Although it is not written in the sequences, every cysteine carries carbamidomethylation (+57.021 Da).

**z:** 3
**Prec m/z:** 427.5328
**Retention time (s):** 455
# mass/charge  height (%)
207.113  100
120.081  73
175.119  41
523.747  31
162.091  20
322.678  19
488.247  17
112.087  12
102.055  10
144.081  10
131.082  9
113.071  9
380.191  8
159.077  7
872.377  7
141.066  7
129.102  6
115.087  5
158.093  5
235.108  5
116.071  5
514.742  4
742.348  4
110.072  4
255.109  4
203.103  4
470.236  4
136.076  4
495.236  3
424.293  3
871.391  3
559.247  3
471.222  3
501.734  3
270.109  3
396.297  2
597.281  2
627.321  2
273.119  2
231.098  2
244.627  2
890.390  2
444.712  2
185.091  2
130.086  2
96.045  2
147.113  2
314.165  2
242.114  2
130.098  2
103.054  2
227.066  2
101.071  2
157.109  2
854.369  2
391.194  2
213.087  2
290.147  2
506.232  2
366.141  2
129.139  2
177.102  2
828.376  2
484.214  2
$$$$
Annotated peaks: 175.119 [y1 +R], 290.147 [y2 +D], 391.194 [y3 +T], 488.247 [y4 +P], 244.627 [y4²⁺], 322.678 [y5²⁺ +R], 380.191 [y6²⁺ +D], 444.712 [y7²⁺ +E], 495.236 [y8²⁺ +T], 523.747 [y9²⁺ +G], 597.281 [y10²⁺ +F], 235.108 [b2 +SF], 157.109 [y1-H2O], 158.093 [y1-NH3], 273.119 [y2-NH3], 470.236 [y4-H2O], 471.222 [y4-NH3], 627.321 [y5-NH3], 314.165 [y5-NH3²⁺], 742.348 [y6-NH3], 871.391 [y7-NH3], 514.742 [y9-H2O²⁺], 207.113 [a2], 131.082 [int(GT-CO)], 141.066 [int(GT-H2O)], 159.077 [int(GT)], 203.103 [int(TE-CO)], 213.087 [int(TE-H2O)], 231.098 [int(TE)], 102.055 [immonium E], 112.087 [immonium R-NH3], 120.081 [immonium F]
Peptide call: SFGTEDRPTDR
Reliability: almost certain, 99%
Elemental formula: C52H81N17O21
Calculated monoisotopic mass: 1279.5793 Da
Backbone bonds with an ion: 10 of 10
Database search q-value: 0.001
Precursor neutral mass: 1279.577 Da

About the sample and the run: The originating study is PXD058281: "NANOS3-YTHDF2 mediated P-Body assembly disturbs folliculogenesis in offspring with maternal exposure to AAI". Organism(s): Mus musculus. Cleaved with trypsin. For these measurements the instrument was Q Exactive HF and fragmentation was done by HCD.